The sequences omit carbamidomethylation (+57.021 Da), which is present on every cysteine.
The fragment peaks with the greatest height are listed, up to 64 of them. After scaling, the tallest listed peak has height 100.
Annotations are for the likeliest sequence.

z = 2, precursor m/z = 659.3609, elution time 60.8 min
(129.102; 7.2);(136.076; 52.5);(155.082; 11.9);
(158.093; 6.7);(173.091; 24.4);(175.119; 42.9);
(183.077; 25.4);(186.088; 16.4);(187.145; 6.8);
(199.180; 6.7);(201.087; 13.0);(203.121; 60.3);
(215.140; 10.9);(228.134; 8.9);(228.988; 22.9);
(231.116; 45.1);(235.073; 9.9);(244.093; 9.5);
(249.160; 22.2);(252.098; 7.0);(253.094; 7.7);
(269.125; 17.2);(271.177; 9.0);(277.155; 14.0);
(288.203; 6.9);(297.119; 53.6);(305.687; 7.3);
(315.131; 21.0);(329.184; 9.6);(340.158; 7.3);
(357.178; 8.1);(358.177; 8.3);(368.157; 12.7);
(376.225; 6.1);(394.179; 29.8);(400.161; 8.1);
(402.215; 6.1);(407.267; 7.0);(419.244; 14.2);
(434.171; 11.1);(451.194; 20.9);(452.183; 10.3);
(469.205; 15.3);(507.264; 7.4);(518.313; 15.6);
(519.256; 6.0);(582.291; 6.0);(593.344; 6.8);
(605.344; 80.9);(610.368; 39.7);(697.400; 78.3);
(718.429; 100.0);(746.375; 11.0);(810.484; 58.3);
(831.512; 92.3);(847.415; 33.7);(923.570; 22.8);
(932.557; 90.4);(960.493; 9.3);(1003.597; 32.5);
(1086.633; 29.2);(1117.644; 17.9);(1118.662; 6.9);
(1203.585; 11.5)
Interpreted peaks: [(175.12, "y1 +R"), (288.20, "y2 +I"), (419.24, "y3 +M"), (518.31, "y4 +V"), (605.34, "y5 +S"), (718.43, "y6 +I"), (831.51, "y7 +L"), (932.56, "y8 +T"), (1003.60, "y9 +A"), (1117.64, "y10 +N"), (201.09, "b2 +EA"), (315.13, "b3 +N"), (158.09, "y1-NH3"), (271.18, "y2-NH3"), (402.22, "y3-NH3"), (183.08, "b2-H2O"), (297.12, "b3-H2O"), (368.16, "b4-H2O"), (469.21, "b5-H2O"), (582.29, "b6-H2O"), (173.09, "a2"), (186.09, "internal-AN"), (187.15, "internal-TL-CO"), (203.12, "internal-VM-CO"), (215.14, "internal-TL"), (231.12, "internal-VM")]
Top hit: EANATLISVMIR - high
Mods: none
Calculated mass: 1316.7122 Da
Matched intensity: 56%
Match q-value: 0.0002
Measured neutral mass: 1316.707 Da

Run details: The peptides result from digestion with trypsin. Spectra were acquired by HCD fragmentation; the instrument was Orbitrap Exploris 480.